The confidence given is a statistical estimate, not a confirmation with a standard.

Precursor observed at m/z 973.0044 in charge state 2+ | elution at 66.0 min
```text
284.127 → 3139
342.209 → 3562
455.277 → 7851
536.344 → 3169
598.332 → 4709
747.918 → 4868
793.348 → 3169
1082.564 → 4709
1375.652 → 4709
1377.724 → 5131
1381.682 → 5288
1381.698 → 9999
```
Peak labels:
| m/z | ion |
|---|---|
| 598.332 | y6 |
| 1082.564 | y11 |
| 1381.682 | y14 +PAM |
Assignment: VFGFLPAMIGGQEGPAPTR
Probability correct: 60%
Other contenders: anything else (40%)

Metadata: Species: Mus musculus. Sample details: material: kidney. Protease: trypsin. Recorded on TripleTOF 5600.